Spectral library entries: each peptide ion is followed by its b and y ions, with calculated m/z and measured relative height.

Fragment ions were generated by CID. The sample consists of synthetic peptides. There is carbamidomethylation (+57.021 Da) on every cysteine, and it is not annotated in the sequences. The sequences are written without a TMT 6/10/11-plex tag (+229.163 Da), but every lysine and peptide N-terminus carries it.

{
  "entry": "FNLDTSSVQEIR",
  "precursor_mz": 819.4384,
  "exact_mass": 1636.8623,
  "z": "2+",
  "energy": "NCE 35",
  "mass": [288.203, 377.239, 417.246, 491.282, 545.304, 604.366, 631.323, 644.373, 719.393, 731.405, 907.472, 919.484, 994.504, 1034.511, 1093.573, 1147.595, 1221.631, 1261.638, 1350.674, 1463.758],
  "i": [0.18, 0.07, 0.01, 0.16, 0.03, 0.11, 0.02, 0.04, 1.00, 0.06, 0.06, 1.00, 0.09, 0.21, 0.14, 0.08, 0.08, 0.16, 0.38, 0.11],
  "label": ["y(2)", "b(1)", "y(3)", "b(2)", "y(4)", "b(3)", "y(11) 2+", "y(5)", "b(4)", "y(6)", "b(6)", "y(8)", "b(7)", "y(9)", "b(8)", "y(10)", "b(9)", "y(11)", "b(10)", "b(11)"]
}

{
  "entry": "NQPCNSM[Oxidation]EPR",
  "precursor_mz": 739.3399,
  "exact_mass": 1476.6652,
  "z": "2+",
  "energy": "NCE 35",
  "mass": [272.172, 344.213, 472.272, 635.282, 729.355, 1006.408, 1206.508],
  "i": [1.00, 0.25, 0.75, 0.75, 0.25, 0.50, 0.75],
  "label": ["y(2)", "b(1)", "b(2)", "y(5)", "b(4)", "y(8)", "b(8)"]
}

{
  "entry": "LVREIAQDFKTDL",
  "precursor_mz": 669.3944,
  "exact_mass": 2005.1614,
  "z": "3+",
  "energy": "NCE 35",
  "mass": [343.254, 364.237, 442.323, 520.327, 577.840, 651.374, 705.434, 830.003, 832.464, 852.503, 967.530, 1154.673],
  "i": [0.05, 0.11, 0.11, 0.16, 1.00, 0.11, 0.11, 0.05, 0.11, 0.58, 0.11, 0.05],
  "label": ["b(1)", "b(4) 2+", "b(2)", "b(7) 2+", "b(8) 2+", "b(9) 2+", "y(4)", "b(10) 2+", "y(12) 2+", "y(5)", "y(6)", "b(8)"]
}

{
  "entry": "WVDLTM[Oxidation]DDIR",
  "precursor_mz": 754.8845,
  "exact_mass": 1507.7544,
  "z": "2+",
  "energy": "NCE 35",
  "mass": [288.203, 403.230, 416.250, 515.318, 518.257, 630.345, 665.292, 743.429, 766.340, 844.477, 879.424, 991.512, 994.451, 1093.519, 1106.539, 1221.566, 1334.650],
  "i": [1.00, 0.14, 0.12, 0.10, 0.02, 0.71, 0.02, 0.07, 0.02, 0.06, 0.43, 0.02, 0.07, 0.09, 0.15, 0.85, 0.04],
  "label": ["y(2)", "y(3)", "b(1)", "b(2)", "y(4)", "b(3)", "y(5)", "b(4)", "y(6)", "b(5)", "y(7)", "b(6)", "y(8)", "y(9)", "b(7)", "b(8)", "b(9)"]
}

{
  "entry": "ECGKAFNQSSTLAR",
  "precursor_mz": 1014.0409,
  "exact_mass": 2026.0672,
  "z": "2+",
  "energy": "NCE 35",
  "mass": [359.240, 460.288, 519.243, 547.320, 576.265, 633.339, 634.352, 697.369, 726.412, 740.885, 754.923, 762.410, 784.401, 834.938, 876.453, 891.466, 926.985, 933.523, 1004.560, 1023.522, 1094.559, 1151.628, 1265.671, 1393.730, 1451.817, 1480.762, 1508.838, 1567.794, 1668.869, 1781.926, 1852.963],
  "i": [0.06, 0.04, 0.05, 0.04, 0.03, 0.03, 0.08, 0.07, 0.06, 0.07, 0.07, 0.08, 0.09, 1.00, 0.16, 0.24, 0.34, 0.25, 0.22, 0.13, 0.25, 0.15, 0.13, 0.10, 0.04, 0.04, 0.10, 0.03, 0.18, 0.08, 0.29],
  "label": ["y(3)", "y(4)", "b(2)", "y(5)", "b(3)", "b(7) 2+", "y(6)", "b(8) 2+", "y(11) 2+", "b(9) 2+", "y(12) 2+", "y(7)", "b(10) 2+", "y(13) 2+", "y(8)", "b(12) 2+", "b(13) 2+", "b(4)", "b(5)", "y(9)", "y(10)", "b(6)", "b(7)", "b(8)", "y(11)", "b(9)", "y(12)", "b(10)", "y(13)", "b(12)", "b(13)"]
}

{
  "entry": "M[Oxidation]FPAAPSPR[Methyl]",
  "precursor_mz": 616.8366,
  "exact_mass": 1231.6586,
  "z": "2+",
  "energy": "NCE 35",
  "mass": [189.135, 286.187, 355.203, 373.219, 377.206, 428.737, 470.272, 524.274, 541.309, 621.327, 692.364, 709.399, 763.401, 856.468, 947.486, 1044.539],
  "i": [0.10, 0.09, 0.02, 0.02, 0.26, 0.03, 0.19, 0.35, 0.08, 0.01, 0.11, 1.00, 0.41, 0.47, 0.17, 0.19],
  "label": ["y(1)", "y(2)", "y(7) 2+", "y(3)", "b(1)", "y(8) 2+", "y(4)", "b(2)", "y(5)", "b(3)", "b(4)", "y(7)", "b(5)", "y(8)", "b(7)", "b(8)"]
}

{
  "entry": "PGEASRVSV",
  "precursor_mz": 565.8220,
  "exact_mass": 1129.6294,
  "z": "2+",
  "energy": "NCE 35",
  "mass": [205.118, 304.187, 327.223, 384.244, 402.714, 414.232, 460.288, 463.766, 507.283, 513.287, 547.320, 584.324, 618.357, 671.356, 747.400, 804.421, 827.457, 926.526],
  "i": [0.10, 0.02, 0.02, 0.10, 0.03, 1.00, 0.03, 0.19, 0.76, 0.69, 0.20, 0.27, 0.59, 0.16, 0.06, 0.17, 0.01, 0.02],
  "label": ["y(2)", "y(3)", "b(1)", "b(2)", "y(8) 2+", "b(6) 2+", "y(4)", "b(7) 2+", "b(8) 2+", "b(3)", "y(5)", "b(4)", "y(6)", "b(5)", "y(7)", "y(8)", "b(6)", "b(7)"]
}

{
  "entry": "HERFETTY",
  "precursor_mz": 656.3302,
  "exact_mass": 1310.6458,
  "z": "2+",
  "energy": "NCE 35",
  "mass": [283.129, 367.229, 384.177, 400.224, 464.746, 473.219, 496.272, 513.219, 515.269, 565.793, 799.441, 816.389, 928.484, 945.431, 1029.531, 1130.579],
  "i": [0.11, 0.29, 0.03, 0.13, 1.00, 0.11, 0.45, 0.08, 0.58, 0.97, 0.05, 0.61, 0.13, 0.29, 0.05, 0.03],
  "label": ["y(2)", "b(1)", "y(3)", "b(4) 2+", "b(5) 2+", "y(7) 2+", "b(2)", "y(4)", "b(6) 2+", "b(7) 2+", "b(4)", "y(6)", "b(5)", "y(7)", "b(6)", "b(7)"]
}